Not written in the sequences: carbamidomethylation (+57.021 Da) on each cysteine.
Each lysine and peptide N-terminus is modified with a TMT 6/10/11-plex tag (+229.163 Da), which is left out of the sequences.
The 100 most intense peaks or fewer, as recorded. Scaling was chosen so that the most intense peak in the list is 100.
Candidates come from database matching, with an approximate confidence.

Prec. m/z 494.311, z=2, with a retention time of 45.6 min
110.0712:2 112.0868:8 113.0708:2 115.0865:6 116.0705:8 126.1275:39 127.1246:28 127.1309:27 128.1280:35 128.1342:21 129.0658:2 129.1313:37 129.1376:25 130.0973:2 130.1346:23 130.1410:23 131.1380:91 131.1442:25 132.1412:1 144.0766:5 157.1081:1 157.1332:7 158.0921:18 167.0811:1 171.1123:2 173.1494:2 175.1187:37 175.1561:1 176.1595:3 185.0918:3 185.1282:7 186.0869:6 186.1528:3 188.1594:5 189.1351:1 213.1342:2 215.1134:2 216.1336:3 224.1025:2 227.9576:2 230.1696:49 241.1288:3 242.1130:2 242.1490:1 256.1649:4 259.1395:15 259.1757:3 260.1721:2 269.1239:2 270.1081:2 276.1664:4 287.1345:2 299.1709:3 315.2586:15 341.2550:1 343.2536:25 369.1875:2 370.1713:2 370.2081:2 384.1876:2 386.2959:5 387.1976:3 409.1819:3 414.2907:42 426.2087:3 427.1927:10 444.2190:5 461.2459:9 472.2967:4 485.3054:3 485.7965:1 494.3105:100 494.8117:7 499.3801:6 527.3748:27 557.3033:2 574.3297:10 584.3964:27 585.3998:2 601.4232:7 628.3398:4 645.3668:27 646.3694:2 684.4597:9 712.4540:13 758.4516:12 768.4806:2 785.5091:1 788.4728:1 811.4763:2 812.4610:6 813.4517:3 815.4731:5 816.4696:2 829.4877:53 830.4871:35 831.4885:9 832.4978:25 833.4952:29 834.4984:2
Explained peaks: y1 +R 175.1187, y2 +T 276.1664, y4 +GQ 461.2459, y5 +I 574.3297, y6 +A 645.3668, b1 +L 343.2536, b2 +A 414.2907, b3 +I 527.3748, b4 +G 584.3964, b5 +Q 712.4540, y1-H2O 157.1081, y1-NH3 158.0921, y2-NH3 259.1395, y3-NH3 387.1976, y4-NH3 444.2190, y5-NH3 557.3033, y6-NH3 628.3398, a1 315.2586, a2 386.2959, a3 499.3801, a5 684.4597, p-H2O++ 485.3054, p-NH3++ 485.7965, p++ 494.3105, AI-CO internal 157.1332, IG internal 171.1123, AI internal 185.1282, GQ internal 186.0869, AIG internal 242.1490, GQT-H2O internal 269.1239, GQT internal 287.1345, IGQ internal 299.1709, AIGQ internal 370.2081, imm(R-NH3) 112.0868, cleaved tag 230.1696, reporter 126.1275, reporter 127.1246, reporter 127.1309, reporter 128.1280, reporter 128.1342, reporter 129.1313, reporter 129.1376, reporter 130.1346, reporter 130.1410, reporter 131.1380, reporter 131.1442, reporter 13C 132.1412, p++ 13C 494.8117, b4 13C 585.3998, y6 13C 646.3694
Rank 1: LAIGQTR
Reliability: 99%
Calculated monoisotopic mass: 986.6076 Da
Explained intensity: 75%
Bond coverage: 6 of 6
Source protein: DNA-binding protein modulo (mod, P13469)
Location: 499-505
Observed mass: 986.607 Da

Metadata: The sample analysed here came from Drosophila melanogaster. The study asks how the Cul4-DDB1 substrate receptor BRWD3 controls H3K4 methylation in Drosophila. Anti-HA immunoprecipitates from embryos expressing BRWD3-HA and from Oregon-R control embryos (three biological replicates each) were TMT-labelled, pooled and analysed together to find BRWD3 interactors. The sample: material: embryos; time: 18-24 h after egg laying; extract: anti-HA immunoprecipitation; mixed conditions: BRWD3-HA IP and Oregon-R control IP, 3 replicates each. The enzyme used for digestion was trypsin. The measurements used Orbitrap Fusion as the mass spectrometer and HCD for fragmentation.